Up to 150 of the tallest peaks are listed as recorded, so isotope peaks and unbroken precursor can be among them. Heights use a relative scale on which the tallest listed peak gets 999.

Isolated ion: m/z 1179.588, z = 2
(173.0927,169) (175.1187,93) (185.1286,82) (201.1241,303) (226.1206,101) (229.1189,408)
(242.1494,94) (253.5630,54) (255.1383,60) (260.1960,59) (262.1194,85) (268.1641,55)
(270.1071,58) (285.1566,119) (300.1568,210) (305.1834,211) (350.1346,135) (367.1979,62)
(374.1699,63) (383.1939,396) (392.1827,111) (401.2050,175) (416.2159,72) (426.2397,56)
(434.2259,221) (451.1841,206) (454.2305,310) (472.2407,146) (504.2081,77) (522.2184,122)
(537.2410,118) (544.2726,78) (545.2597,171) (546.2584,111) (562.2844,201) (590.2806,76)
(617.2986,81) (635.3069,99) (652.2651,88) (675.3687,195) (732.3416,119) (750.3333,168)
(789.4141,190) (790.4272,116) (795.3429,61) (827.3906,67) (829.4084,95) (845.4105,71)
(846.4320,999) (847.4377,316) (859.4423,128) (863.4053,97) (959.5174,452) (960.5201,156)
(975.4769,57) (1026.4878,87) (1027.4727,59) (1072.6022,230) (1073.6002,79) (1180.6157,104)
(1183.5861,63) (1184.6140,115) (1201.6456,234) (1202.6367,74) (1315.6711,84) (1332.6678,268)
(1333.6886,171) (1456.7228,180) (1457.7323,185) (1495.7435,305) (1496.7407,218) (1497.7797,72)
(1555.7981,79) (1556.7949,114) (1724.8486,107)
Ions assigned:
  305.18 y3 +GTK
  434.23 y4 +E
  562.28 y5 +Q
  675.37 y6 +L
  789.41 y7 +N
  846.43 y8 +G
  959.52 y9 +L
  1072.60 y10 +L
  1201.65 y11 +E
  1495.74 y13 +YM
  229.12 b2 +DL
  300.16 b3 +A
  401.21 b4 +T
  472.24 b5 +A
  635.31 b6 +Y
  750.33 b7 +D
  863.41 b8 +I
  1026.49 b9 +Y
  416.22 y4-H2O
  544.27 y5-H2O
  545.26 y5-NH3
  829.41 y8-NH3
  1184.61 y11-NH3
  1315.67 y12-NH3
  383.19 b4-H2O
  454.23 b5-H2O
  617.30 b6-H2O
  845.41 b8-H2O
  201.12 a2
  173.09 int. AT
  185.13 int. LA
  242.15 int. LQ
  285.16 int. LGN
  350.13 int. AYD
  392.18 int. YDI
  451.18 int. TAYD
  537.24 int. IYME
  546.26 y5-NH3 13C
  847.44 y8 13C
  960.52 y9 13C
  1073.60 y10 13C
  1496.74 y13 13C
Likeliest peptide: DLATAYDIYMELLGNLQEGTK, near certain
PTMs: none
Theoretical neutral mass: 2357.1461 Da
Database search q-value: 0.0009

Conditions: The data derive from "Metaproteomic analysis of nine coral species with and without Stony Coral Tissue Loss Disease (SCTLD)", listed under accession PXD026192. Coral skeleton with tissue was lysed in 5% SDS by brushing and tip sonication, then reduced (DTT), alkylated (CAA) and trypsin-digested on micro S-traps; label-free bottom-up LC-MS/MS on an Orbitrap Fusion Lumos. Recorded for this sample: organism: Pseudodiploria strigosa; material: coral nubbin (tissue with skeleton). Protein cleavage by trypsin. Measurements were performed with Orbitrap Fusion Lumos as the instrument.